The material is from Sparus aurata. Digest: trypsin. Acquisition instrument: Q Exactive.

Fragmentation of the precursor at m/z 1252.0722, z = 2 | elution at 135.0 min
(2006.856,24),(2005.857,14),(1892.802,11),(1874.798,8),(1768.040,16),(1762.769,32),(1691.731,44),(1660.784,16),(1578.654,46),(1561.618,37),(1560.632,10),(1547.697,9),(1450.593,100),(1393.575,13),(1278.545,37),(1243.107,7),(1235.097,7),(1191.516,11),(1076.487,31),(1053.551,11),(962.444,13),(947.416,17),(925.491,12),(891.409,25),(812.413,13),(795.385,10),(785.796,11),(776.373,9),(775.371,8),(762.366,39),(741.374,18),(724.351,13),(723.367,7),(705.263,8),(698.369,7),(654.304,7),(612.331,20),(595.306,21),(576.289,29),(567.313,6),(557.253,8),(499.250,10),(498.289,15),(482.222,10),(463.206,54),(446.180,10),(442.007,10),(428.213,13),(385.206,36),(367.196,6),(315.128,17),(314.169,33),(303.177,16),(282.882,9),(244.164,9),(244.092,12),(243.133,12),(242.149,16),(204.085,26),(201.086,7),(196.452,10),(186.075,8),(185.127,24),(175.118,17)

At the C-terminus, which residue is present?
Residue: arginine (R).

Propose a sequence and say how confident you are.
- ALEALNEALQGDSDNAEWLC(+57.02)QR, probability 0.90

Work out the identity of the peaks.
| m/z | ion |
|---|---|
| 175.12 | y1 |
| 185.13 | b2 |
| 201.09 | internal EA |
| 242.15 | internal LQ |
| 243.13 | internal LE |
| 244.09 | internal NE |
| 303.18 | y2 |
| 314.17 | b3 |
| 315.13 | internal NEA |
| 367.20 | b4-H2O |
| 385.21 | b4 |
| 428.21 | internal EALN |
| 446.18 | y3-NH3 |
| 463.21 | y3 |
| 498.29 | b5 |
| 576.29 | y4 |
| 595.31 | b6-NH3 |
| 612.33 | b6 |
| 723.37 | b7-H2O |
| 724.35 | b7-NH3 |
| 741.37 | b7 |
| 762.37 | y5 |
| 795.39 | b8-NH3 |
| 812.41 | b8 |
| 891.41 | y6 |
| 925.49 | b9 |
| 962.44 | y7 |
| 1053.55 | b10 |
| 1076.49 | y8 |
| 1191.52 | y9 |
| 1278.55 | y10 |
| 1393.58 | y11 |
| 1450.59 | y12 |
| 1560.63 | y13-H2O |
| 1561.62 | y13-NH3 |
| 1578.65 | y13 |
| 1691.73 | y14 |
| 1762.77 | y15 |
| 1874.80 | y16-NH3 |
| 2005.86 | y17 |
| 2006.86 | y17 isotope |

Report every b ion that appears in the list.
b2, b3, b4, b5, b6, b7, b8, b9 and b10.

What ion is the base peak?
m/z 1450.593 is y12: the last 12 residues (GDSDNAEWLCQR), charge 1+.

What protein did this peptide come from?
SGT1 homolog, MIS12 kinetochore complex assembly cochaperone (SUGT1, A0A671WQ40), residues 19 to 40.

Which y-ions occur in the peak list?
y1, y2, y3, y4, y5, y6, y7, y8, y9, y10, y11, y12, y13, y14, y15 and y17.